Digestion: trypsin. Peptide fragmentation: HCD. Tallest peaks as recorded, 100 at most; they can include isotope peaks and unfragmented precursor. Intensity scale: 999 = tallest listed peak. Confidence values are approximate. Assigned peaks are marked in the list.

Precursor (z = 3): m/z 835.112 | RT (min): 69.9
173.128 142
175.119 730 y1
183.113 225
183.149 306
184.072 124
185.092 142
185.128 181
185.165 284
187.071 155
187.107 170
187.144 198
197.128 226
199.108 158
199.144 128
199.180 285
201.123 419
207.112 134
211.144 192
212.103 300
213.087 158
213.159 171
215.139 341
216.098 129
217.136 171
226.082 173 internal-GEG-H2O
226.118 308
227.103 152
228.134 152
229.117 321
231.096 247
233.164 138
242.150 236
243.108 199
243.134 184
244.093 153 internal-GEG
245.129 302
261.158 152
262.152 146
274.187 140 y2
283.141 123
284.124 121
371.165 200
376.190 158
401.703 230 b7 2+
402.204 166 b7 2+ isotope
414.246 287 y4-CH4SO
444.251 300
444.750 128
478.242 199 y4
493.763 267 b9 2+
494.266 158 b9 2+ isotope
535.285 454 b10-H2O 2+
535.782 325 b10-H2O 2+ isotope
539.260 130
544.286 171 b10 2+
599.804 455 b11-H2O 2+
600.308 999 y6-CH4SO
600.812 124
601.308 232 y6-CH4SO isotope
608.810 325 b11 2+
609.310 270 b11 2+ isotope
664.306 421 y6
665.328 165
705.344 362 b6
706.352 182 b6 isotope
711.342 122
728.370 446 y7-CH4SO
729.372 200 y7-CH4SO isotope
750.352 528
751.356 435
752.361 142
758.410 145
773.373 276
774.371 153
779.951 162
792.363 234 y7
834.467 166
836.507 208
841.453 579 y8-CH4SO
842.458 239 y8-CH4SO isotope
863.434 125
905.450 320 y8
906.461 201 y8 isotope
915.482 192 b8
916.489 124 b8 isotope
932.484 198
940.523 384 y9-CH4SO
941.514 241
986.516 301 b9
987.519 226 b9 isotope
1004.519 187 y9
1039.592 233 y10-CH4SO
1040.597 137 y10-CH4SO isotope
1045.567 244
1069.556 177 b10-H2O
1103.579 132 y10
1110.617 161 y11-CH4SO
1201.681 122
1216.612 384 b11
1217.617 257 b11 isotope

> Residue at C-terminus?
R (arginine).

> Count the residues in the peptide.
The peptide has 23 residues.

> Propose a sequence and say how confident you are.
#1 LGPHWNPLATEIAVVLQGEGM(ox)VR, probability 99%